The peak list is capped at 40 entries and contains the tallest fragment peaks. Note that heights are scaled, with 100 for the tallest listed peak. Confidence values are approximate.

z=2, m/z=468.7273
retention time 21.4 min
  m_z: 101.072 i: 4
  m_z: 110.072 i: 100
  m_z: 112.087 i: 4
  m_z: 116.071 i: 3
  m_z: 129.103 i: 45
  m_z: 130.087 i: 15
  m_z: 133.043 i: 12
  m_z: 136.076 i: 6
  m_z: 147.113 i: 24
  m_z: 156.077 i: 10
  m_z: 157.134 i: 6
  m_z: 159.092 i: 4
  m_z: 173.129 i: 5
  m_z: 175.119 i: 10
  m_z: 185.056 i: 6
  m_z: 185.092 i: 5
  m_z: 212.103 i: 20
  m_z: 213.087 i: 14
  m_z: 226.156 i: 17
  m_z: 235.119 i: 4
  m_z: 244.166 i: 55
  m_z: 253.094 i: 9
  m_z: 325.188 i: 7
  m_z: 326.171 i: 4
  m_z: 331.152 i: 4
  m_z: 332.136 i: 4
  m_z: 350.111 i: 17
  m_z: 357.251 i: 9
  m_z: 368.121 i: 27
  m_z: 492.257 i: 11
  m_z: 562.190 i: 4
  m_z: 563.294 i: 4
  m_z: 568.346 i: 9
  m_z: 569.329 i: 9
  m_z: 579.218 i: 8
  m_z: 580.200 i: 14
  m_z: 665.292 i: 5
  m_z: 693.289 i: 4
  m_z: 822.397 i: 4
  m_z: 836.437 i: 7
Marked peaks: 147.113 y1 +K; 244.166 y2 +P; 357.251 y3 +L; 569.329 y5 +PN[+0.9840]; 368.121 b3 +DDH; 580.200 b5 +PN[+0.9840]; 693.289 b6 +L; 129.103 y1-H2O; 130.087 y1-NH3; 226.156 y2-H2O; 350.111 b3-H2O; 562.190 b5-H2O; 665.292 a6; 185.092 int. PN[+0.9840]-CO; 213.087 int. PN[+0.9840]; 235.119 int. HP; 253.094 int. DH; 326.171 int. PN[+0.9840]L; 110.072 imm H
Proposed sequence: DDHPN[+0.9840]LPK, probability 0.98
Calculated monoisotopic mass: 935.4349 Da
Explained intensity: 72%
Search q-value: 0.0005
Order not fixed by the main ion series: D1-H3, P4-N5

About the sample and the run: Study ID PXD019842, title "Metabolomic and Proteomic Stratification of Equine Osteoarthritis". The sample was obtained from Equus caballus. Peptides were generated by digestion with trypsin. Note that the instrument was Q Exactive.